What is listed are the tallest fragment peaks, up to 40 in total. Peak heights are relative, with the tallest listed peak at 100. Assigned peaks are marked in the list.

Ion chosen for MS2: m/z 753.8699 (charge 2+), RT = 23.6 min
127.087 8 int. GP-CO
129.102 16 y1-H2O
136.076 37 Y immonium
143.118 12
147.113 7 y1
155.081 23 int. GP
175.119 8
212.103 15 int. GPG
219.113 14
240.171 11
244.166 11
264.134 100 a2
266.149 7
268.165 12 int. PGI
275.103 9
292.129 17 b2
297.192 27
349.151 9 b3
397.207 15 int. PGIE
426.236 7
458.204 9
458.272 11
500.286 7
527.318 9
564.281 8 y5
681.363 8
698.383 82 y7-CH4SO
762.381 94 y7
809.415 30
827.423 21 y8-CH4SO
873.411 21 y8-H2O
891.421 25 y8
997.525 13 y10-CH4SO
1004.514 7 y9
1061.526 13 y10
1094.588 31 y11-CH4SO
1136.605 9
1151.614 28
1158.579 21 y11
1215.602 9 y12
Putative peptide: [Carbamidomethyl]-AYGPGIEPTGNM[Oxidation]VK
ID confidence: 0.35
Could also be: anything else - 0.65

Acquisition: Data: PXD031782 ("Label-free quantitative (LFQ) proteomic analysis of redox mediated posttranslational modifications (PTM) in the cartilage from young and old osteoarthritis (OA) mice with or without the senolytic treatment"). Origin (species): Mus musculus. Experimental condition: strain: C57BL/6; material: knee joint cartilage; health: osteoarthritis (anterior cruciate ligament transection). The proteins underwent trypsin digestion. Spectra were acquired on Q Exactive HF.